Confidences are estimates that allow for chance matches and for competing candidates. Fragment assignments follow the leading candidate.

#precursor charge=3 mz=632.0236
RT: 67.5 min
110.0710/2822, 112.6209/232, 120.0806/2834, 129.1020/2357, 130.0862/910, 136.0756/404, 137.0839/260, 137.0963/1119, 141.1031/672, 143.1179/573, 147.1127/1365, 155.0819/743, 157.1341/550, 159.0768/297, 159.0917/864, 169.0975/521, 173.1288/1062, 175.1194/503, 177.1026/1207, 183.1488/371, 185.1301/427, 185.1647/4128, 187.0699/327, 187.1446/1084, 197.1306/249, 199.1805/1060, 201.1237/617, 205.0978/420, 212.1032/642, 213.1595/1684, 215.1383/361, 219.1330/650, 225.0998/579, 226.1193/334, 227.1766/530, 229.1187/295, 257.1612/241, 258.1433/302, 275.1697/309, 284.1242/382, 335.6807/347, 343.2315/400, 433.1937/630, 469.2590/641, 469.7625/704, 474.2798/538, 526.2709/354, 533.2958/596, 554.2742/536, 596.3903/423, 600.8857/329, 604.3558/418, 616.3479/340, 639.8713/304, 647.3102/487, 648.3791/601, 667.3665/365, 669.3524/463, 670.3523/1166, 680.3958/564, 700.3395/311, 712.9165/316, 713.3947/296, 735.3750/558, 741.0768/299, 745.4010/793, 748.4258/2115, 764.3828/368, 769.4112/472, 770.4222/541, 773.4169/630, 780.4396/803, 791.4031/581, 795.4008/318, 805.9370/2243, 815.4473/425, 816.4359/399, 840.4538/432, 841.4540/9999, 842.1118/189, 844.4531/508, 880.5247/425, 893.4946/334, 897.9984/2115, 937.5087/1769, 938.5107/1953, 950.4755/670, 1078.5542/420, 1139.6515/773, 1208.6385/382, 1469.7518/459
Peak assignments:
m/z 175.1194: y1+ +R
m/z 474.2798: y3+ +LW
m/z 816.4359: y6+ +VQD
m/z 1139.6515: y9+ +PLL
m/z 648.3791: y10++ +R
m/z 712.9165: y11++ +E
m/z 748.4258: y12++ +A
m/z 805.9370: y13++ +D
m/z 841.4540: y14++ +A
m/z 897.9984: y15++ +L
m/z 213.1595: b2+ +VL
m/z 700.3395: y5-NH3+
m/z 639.8713: y10-NH3++
m/z 185.1647: a2+
m/z 159.0917: Imm-W
Call: VLADAERPLLVQDLWR
Confidence: high, 99%
Runners-up: -
Calculated monoisotopic mass: 1893.0472 Da
Intensity explained: 35%
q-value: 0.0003

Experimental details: Species listed for the study: Homo sapiens and Mus musculus. Conditions of this sample: strain: C57BL/6; material: cerebellum; genotype: wild type; extract: whole tissue lysate (8 M urea); method: Orbitrap Exploris 480. The protease used was trypsin. Fragmentation was done with HCD.